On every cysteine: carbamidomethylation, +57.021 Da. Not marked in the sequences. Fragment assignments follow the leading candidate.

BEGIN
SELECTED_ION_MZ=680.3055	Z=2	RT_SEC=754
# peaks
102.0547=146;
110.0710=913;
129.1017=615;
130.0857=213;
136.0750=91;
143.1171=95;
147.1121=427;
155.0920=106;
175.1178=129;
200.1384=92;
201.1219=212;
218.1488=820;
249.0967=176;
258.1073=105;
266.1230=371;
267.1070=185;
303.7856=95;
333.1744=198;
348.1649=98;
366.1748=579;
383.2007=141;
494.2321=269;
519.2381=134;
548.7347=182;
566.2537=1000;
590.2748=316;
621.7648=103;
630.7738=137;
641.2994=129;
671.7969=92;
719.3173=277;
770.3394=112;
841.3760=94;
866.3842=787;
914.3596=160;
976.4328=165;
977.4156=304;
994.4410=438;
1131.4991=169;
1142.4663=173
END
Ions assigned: 147.11 (y1 +K) | 218.15 (y2 +A) | 333.17 (y3 +D) | 519.24 (y5 +GE) | 590.27 (y6 +A) | 719.32 (y7 +E) | 866.38 (y8 +F) | 994.44 (y9 +Q) | 1131.50 (y10 +H) | 566.25 (y10++) | 630.77 (y11++ +E) | 366.17 (b3 +VEH) | 494.23 (b4 +Q) | 641.30 (b5 +F) | 770.34 (b6 +E) | 841.38 (b7 +A) | 1142.47 (b10 +GED) | 129.10 (y1-H2O) | 130.09 (y1-NH3) | 200.14 (y2-H2O) | 976.43 (y9-H2O) | 977.42 (y9-NH3) | 621.76 (y11-H2O++) | 348.16 (b3-H2O) | 201.12 (a2) | 671.80 (p-NH3++) | 249.10 (internal EH-H2O) | 258.11 (internal EAG) | 266.12 (internal HQ) | 267.11 (internal EH) | 102.05 (Imm-E) | 110.07 (Imm-H)
Peptide call: VEHQFEAGEDAK (90%)
PTMs: none | Precursor mass error: -10.2 ppm | Matched intensity: 91% | Bonds covered: 10 of 11 | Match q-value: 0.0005 | From protein: Alpha-mannosidase (LOC116289045, A0A6P8HGV7) | Protein positions: 906-917

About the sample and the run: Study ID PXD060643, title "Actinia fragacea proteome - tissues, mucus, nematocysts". In terms of species, the sample is from Actinia fragacea. Proteins were subjected to digestion with trypsin. The measurements used Q Exactive HF as the mass spectrometer and HCD for fragmentation.